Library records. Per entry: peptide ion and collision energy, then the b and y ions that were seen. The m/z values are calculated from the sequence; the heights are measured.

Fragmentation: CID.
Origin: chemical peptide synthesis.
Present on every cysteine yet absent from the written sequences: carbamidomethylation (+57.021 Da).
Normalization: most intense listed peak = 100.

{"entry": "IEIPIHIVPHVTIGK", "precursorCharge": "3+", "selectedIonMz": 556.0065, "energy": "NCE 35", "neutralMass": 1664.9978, "msms": {"159.113": [1, "y(3) 2+"], "204.134": [1, "y(2)"], "243.134": [30, "b(2)"], "259.171": [1, "y(5) 2+"], "317.218": [1, "y(3)"], "327.700": [1, "y(6) 2+"], "352.211": [2, "b(6) 2+"], "356.218": [6, "b(3)"], "376.227": [6, "y(7) 2+"], "408.753": [4, "b(7) 2+"], "418.266": [2, "y(4)"], "425.761": [2, "y(8) 2+"], "453.271": [1, "b(4)"], "458.287": [5, "b(8) 2+"], "482.303": [1, "y(9) 2+"], "517.334": [2, "y(5)"], "550.832": [1, "y(10) 2+"], "566.355": [1, "b(5)"], "575.343": [3, "b(10) 2+"], "607.374": [2, "y(11) 2+"], "624.877": [1, "b(11) 2+"], "654.393": [3, "y(6)"], "655.901": [62, "y(12) 2+"], "675.401": [1, "b(12) 2+"], "703.414": [4, "b(6)"], "712.443": [100, "y(13) 2+"], "751.446": [18, "y(7)"], "760.453": [2, "b(14) 2+"], "776.964": [21, "y(14) 2+"], "816.498": [2, "b(7)"], "850.515": [6, "y(8)"], "915.566": [2, "b(8)"], "963.599": [3, "y(9)"], "1012.619": [1, "b(9)"], "1100.657": [1, "y(10)"], "1149.678": [1, "b(10)"], "1213.742": [1, "y(11)"], "1248.746": [1, "b(11)"]}}

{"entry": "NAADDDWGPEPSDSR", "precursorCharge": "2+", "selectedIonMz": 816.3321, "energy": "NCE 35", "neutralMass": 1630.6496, "msms": {"257.124": [2, "b(3)"], "262.151": [7, "y(2)"], "372.151": [3, "b(4)"], "377.178": [3, "y(3)"], "394.183": [1, "y(7) 2+"], "464.210": [1, "y(4)"], "487.178": [4, "b(5)"], "561.263": [75, "y(5)"], "573.247": [1, "y(10) 2+"], "602.205": [14, "b(6)"], "630.760": [1, "y(11) 2+"], "688.273": [1, "y(12) 2+"], "690.305": [2, "y(6)"], "723.792": [22, "y(13) 2+"], "759.311": [5, "y(14) 2+"], "787.358": [47, "y(7)"], "788.285": [45, "b(7)"], "844.380": [100, "y(8)"], "845.306": [38, "b(8)"], "942.359": [1, "b(9)"], "1030.459": [29, "y(9)"], "1071.401": [38, "b(10)"], "1145.486": [11, "y(10)"], "1168.454": [1, "b(11)"], "1255.486": [4, "b(12)"], "1260.513": [9, "y(11)"], "1370.513": [10, "b(13)"], "1375.540": [14, "y(12)"], "1446.577": [5, "y(13)"], "1457.545": [2, "b(14)"], "1517.614": [1, "y(14)"]}}

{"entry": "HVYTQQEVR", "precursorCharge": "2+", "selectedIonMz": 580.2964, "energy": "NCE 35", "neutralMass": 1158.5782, "msms": {"175.119": [2, "y(1)"], "237.135": [30, "b(2)"], "251.126": [1, "b(4) 2+"], "266.148": [1, "y(4) 2+"], "274.187": [13, "y(2)"], "330.177": [1, "y(5) 2+"], "379.185": [1, "b(6) 2+"], "380.701": [1, "y(6) 2+"], "400.198": [3, "b(3)"], "403.230": [2, "y(3)"], "443.706": [1, "b(7) 2+"], "462.233": [1, "y(7) 2+"], "501.246": [3, "b(4)"], "511.767": [2, "y(8) 2+"], "531.289": [5, "y(4)"], "629.304": [2, "b(5)"], "659.347": [7, "y(5)"], "757.363": [2, "b(6)"], "760.395": [21, "y(6)"], "886.405": [19, "b(7)"], "923.458": [100, "y(7)"], "985.474": [5, "b(8)"], "1022.527": [25, "y(8)"]}}

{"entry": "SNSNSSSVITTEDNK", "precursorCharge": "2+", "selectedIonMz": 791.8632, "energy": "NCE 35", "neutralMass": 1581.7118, "msms": {"261.156": [5, "y(2)"], "289.114": [2, "b(3)"], "376.183": [7, "y(3)"], "403.157": [2, "b(4)"], "460.240": [1, "y(8) 2+"], "490.189": [3, "b(5)"], "503.756": [1, "y(9) 2+"], "505.225": [13, "y(4)"], "547.272": [1, "y(10) 2+"], "577.221": [2, "b(6)"], "606.273": [28, "y(5)"], "664.253": [3, "b(7)"], "691.326": [12, "y(13) 2+"], "707.321": [100, "y(6)"], "748.347": [2, "y(14) 2+"], "763.322": [11, "b(8)"], "820.405": [65, "y(7)"], "876.406": [20, "b(9)"], "919.473": [17, "y(8)"], "977.453": [7, "b(10)"], "1006.505": [22, "y(9)"], "1078.501": [4, "b(11)"], "1093.537": [22, "y(10)"], "1180.569": [14, "y(11)"], "1207.544": [5, "b(12)"], "1294.612": [7, "y(12)"], "1322.571": [8, "b(13)"], "1381.644": [8, "y(13)"], "1436.614": [2, "b(14)"]}}

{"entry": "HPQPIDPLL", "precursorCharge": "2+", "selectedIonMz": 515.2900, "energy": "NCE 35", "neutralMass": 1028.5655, "msms": {"235.119": [3, "b(2)"], "245.186": [2, "y(2)"], "342.239": [34, "y(3)"], "363.178": [3, "b(3)"], "393.201": [68, "b(7) 2+"], "449.743": [100, "b(8) 2+"], "457.266": [13, "y(4)"], "460.230": [1, "b(4)"], "570.350": [1, "y(5)"], "573.314": [12, "b(5)"], "667.403": [4, "y(6)"], "688.341": [42, "b(6)"], "785.394": [36, "b(7)"], "795.461": [3, "y(7)"], "892.514": [1, "y(8)"], "898.478": [42, "b(8)"]}}

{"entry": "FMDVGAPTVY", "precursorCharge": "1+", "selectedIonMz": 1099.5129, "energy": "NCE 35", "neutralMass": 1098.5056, "msms": {"382.197": [1, "y(3)"], "394.143": [2, "b(3)"], "479.250": [88, "y(4)"], "493.212": [1, "b(4)"], "550.233": [7, "b(5)"], "550.287": [7, "y(5)"], "607.309": [7, "y(6)"], "621.270": [27, "b(6)"], "706.377": [6, "y(7)"], "718.323": [2, "b(7)"], "819.371": [17, "b(8)"], "821.404": [5, "y(8)"], "918.439": [100, "b(9)"], "952.444": [1, "y(9)"]}}

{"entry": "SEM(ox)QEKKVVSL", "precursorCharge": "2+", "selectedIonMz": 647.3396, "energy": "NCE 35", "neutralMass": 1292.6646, "msms": {"217.082": [4, "b(2)"], "219.134": [10, "y(2)"], "273.186": [1, "y(5) 2+"], "318.202": [5, "y(3)"], "337.234": [1, "y(6) 2+"], "364.117": [3, "b(3)"], "375.160": [1, "b(6) 2+"], "401.755": [1, "y(7) 2+"], "417.271": [2, "y(4)"], "439.208": [4, "b(7) 2+"], "465.785": [3, "y(8) 2+"], "488.742": [21, "b(8) 2+"], "492.176": [9, "b(4)"], "538.276": [100, "b(9) 2+"], "539.302": [39, "y(9) 2+"], "545.366": [12, "y(5)"], "581.792": [28, "b(10) 2+"], "621.218": [15, "b(5)"], "673.461": [15, "y(6)"], "749.313": [3, "b(6)"], "802.503": [6, "y(7)"], "877.408": [10, "b(7)"], "930.562": [5, "y(8)"], "976.477": [20, "b(8)"], "1075.545": [13, "b(9)"], "1077.597": [2, "y(9)"], "1162.577": [1, "b(10)"]}}

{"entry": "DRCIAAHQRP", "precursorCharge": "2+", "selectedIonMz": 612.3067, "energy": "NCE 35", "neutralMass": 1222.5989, "msms": {"272.135": [2, "b(2)"], "272.172": [2, "y(2)"], "340.185": [1, "y(6) 2+"], "344.166": [1, "b(6) 2+"], "400.230": [3, "y(3)"], "412.695": [1, "b(7) 2+"], "432.166": [1, "b(3)"], "476.725": [6, "b(8) 2+"], "476.743": [6, "y(8) 2+"], "537.289": [7, "y(4)"], "545.250": [3, "b(4)"], "554.775": [100, "b(9) 2+"], "554.793": [100, "y(9) 2+"], "608.326": [1, "y(5)"], "616.287": [1, "b(5)"], "679.363": [5, "y(6)"], "792.448": [3, "y(7)"], "824.383": [5, "b(7)"], "952.442": [6, "b(8)"], "952.478": [6, "y(8)"], "1108.543": [1, "b(9)"], "1108.579": [1, "y(9)"]}}